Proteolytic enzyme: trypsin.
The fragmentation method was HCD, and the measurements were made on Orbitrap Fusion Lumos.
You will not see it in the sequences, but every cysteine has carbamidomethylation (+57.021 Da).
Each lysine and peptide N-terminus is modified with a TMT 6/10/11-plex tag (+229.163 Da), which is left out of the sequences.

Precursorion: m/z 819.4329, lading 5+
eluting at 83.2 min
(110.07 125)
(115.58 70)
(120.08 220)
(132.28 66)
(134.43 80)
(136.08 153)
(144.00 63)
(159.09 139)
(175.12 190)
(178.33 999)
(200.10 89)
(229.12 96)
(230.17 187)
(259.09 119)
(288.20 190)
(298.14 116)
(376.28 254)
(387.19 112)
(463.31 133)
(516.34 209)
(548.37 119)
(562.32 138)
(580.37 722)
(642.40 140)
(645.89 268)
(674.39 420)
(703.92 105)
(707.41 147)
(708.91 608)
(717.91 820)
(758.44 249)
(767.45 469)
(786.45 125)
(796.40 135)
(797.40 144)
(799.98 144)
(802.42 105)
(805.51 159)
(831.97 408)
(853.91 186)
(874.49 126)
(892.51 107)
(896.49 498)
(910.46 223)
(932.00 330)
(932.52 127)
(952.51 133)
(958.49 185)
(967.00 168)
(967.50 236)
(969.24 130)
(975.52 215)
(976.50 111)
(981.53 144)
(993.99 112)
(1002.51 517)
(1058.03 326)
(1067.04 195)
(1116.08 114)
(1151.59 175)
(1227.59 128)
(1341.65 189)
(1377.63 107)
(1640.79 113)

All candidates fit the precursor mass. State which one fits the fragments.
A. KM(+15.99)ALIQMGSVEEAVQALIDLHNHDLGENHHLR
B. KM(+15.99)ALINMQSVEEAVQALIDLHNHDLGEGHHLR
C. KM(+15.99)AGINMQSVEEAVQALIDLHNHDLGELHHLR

Best fit: A

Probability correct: 0.99
Interpreted peaks: 110.07 is immonium H, 175.12 is y1, 200.10 is internal QA, 229.12 is internal VE, 230.17 is whole tag, 259.09 is internal EE, 288.20 is y2, 516.34 is b5++, 562.32 is y4, 580.37 is b6++, 645.89 is b7++, 674.39 is b8++, 708.91 is b9-H2O++, 717.91 is b9++, 758.44 is b10-H2O++, 767.45 is b10++, 796.40 is y13++, 805.51 is b3, 831.97 is b11++, 853.91 is y14++, 896.49 is b12++, 910.46 is y15++, 932.00 is b13++, 958.49 is y8-NH3, 967.00 is y16++, 967.50 is y16++ isotope, 975.52 is y8, 981.53 is b14++, 993.99 is y17-NH3++, 1002.51 is y17++, 1058.03 is y18-NH3++, 1116.08 is y19++, 1151.59 is y20++, 1227.59 is y10, 1341.65 is y11